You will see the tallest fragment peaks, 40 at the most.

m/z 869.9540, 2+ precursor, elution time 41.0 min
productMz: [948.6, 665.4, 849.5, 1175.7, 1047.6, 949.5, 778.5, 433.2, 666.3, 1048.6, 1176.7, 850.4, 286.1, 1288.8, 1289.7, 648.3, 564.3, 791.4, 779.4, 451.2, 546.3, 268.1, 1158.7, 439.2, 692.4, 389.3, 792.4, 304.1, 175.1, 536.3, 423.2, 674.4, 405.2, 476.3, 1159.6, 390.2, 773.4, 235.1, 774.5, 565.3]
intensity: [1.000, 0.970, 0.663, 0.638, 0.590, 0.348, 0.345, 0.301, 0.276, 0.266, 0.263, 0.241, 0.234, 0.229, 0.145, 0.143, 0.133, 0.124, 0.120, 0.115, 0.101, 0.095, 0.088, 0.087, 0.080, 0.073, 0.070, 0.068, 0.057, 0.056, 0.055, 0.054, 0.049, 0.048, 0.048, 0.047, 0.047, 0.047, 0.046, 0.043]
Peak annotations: y1 +R at 175.1, y3 +YT at 439.2, y5 +PE at 665.4, y6 +I at 778.5, y7 +A at 849.5, y8 +V at 948.6, y9 +V at 1047.6, y10 +Q at 1175.7, y11 +L at 1288.8, b3 +DTS at 304.1, b4 +F at 451.2, b5 +L at 564.3, b6 +Q at 692.4, b7 +V at 791.4, y5-NH3 at 648.3, y10-NH3 at 1158.7, b3-H2O at 286.1, b4-H2O at 433.2, b5-H2O at 546.3, b6-H2O at 674.4, b7-H2O at 773.4, a4 at 423.2, a5 at 536.3, b5 iso1 at 565.3, y5 iso1 at 666.3, y6 iso1 at 779.4, b7 iso1 at 792.4, y7 iso1 at 850.4, y8 iso1 at 949.5, y9 iso1 at 1048.6, y10-NH3 iso1 at 1159.6, y10 iso1 at 1176.7, y11 iso1 at 1289.7
Candidates, best first: {"DTSFLQVVAIPEYTR": "almost certain, 99%"}
Modifications: none | Chemical formula: C79H123N19O25 | Matched intensity: 95% | Precursor neutral mass: 1737.893 Da

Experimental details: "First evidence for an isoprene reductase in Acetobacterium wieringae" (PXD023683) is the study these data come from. Sample conditions: organism: enrichment culture (Acetobacterium wieringae and Comamonas sp.); material: cells; medium: H2/bicarbonate minimal medium; treatment: isoprene; time: 10 days. The peptides result from digestion with trypsin. Recorded with HCD fragmentation (instrument: Orbitrap Fusion Lumos). Fragment tolerance: 0.5 m/z.